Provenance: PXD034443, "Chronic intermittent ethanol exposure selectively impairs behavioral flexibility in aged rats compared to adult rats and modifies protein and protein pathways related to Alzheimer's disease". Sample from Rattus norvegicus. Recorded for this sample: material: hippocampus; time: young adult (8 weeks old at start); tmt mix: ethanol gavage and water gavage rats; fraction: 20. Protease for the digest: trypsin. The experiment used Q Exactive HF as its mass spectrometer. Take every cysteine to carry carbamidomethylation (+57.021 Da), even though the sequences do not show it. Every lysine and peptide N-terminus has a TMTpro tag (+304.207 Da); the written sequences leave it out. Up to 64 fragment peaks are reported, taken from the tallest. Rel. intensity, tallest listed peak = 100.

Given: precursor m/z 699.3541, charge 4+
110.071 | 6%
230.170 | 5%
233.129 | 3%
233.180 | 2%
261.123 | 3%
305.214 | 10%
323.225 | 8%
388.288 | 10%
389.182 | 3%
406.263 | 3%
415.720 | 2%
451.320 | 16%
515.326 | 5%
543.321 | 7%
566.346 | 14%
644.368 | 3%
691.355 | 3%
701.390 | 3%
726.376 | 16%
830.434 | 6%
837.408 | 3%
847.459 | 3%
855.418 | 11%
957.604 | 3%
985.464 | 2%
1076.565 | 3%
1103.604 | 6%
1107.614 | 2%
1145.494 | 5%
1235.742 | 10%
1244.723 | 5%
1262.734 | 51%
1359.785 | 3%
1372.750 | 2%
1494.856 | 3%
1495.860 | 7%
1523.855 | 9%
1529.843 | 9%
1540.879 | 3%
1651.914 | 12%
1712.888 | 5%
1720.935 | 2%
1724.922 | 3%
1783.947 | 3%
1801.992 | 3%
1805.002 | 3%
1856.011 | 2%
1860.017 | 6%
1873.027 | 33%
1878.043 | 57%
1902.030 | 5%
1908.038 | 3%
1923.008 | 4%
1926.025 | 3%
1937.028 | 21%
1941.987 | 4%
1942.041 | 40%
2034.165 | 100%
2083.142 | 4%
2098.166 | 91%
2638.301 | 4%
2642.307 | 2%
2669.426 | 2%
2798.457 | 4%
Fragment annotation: 451.320 [y1], 566.346 [y2], 726.376 [y3], 855.418 [y4], 406.263 [b1], 543.321 [b2], 644.368 [b3], 701.390 [b4], 830.434 [b5], 415.720 [b5^2], 1262.734 [b6], 1359.785 [b7], 837.408 [y4-H2O], 1244.723 [b6-H2O], 515.326 [a2], 389.182 [PYQ internal], 110.071 [imm. H], 305.214 [intact tag]
Possible peptides:
#1 THTGEKPYQCEECDK [very high, 99%]
Modifications: only the fixed ones | Formula: C100[13C]21H191N25[15N]6O39S2 | Theoretical neutral mass: 2793.3884 Da | Backbone bonds with an ion: 11 of 14 | Taxon: Rattus norvegicus